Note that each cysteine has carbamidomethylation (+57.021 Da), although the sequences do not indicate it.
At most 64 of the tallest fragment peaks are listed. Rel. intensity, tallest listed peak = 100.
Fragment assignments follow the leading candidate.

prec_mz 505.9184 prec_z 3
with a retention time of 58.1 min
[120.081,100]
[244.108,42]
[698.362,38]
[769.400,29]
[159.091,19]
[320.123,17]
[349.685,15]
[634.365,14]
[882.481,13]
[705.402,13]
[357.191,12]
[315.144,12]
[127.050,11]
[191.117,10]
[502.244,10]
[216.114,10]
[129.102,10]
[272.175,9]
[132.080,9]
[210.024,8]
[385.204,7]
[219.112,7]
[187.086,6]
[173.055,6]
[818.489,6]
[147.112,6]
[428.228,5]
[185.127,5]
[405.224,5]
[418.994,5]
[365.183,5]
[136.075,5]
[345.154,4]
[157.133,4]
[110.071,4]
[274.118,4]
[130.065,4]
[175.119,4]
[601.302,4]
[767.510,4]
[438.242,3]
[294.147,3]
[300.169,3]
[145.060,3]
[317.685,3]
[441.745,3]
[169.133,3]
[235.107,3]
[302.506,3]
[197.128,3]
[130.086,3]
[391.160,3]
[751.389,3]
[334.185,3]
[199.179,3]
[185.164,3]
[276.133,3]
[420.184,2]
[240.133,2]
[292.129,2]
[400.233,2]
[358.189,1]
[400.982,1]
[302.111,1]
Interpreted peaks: y1+ +K at 147.112 | y2+ +M[Oxidation] at 294.147 | y3+ +A at 365.183 | y4+ +H at 502.244 | y6+ +PV at 698.362 | y6++ at 349.685 | y7+ +A at 769.400 | y7++ at 385.204 | y8+ +I at 882.481 | y8++ at 441.745 | b2+ +GD at 173.055 | b3+ +F at 320.123 | b4+ +A at 391.160 | y1-H2O+ at 129.102 | y1-NH3+ at 130.086 | y4-CH4SO+ at 438.242 | y6-CH4SO+ at 634.365 | y6-CH4SO++ at 317.685 | y7-CH4SO+ at 705.402 | y8-CH4SO+ at 818.489 | b3-H2O+ at 302.111 | a2+ at 145.060 | a3+ at 292.129 | internal IA-CO at 157.133 | internal PV-CO at 169.133 | internal IA at 185.127 | internal FA-CO at 191.117 | internal PV at 197.128 | internal GW-CO at 216.114 | internal FA at 219.112 | internal GW at 244.108 | internal WI-CO at 272.175 | internal FAG at 276.133 | internal WI at 300.169 | internal AGW at 315.144 | internal PVH at 334.185 | internal GWI at 357.191 | internal APVH at 405.224 | internal AGWI at 428.228 | H immonium at 110.071 | F immonium at 120.081 | W immonium at 159.091
Peptide call: GDFAGWIAPVHAM[Oxidation]K (99%)
Molecular formula: C70H102N18O18S
Share of listed intensity explained: 84%
Bonds covered: 10 of 13
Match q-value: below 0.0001
Organism: Nasonia vitripennis
Order not shown by the fragments: G1-D2, G5-W6, P9-V10

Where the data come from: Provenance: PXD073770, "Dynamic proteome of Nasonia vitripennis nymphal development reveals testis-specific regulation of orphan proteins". Sample from Nasonia vitripennis. The proteins had been digested by trypsin. What were the spectra measured on? Q Exactive HF.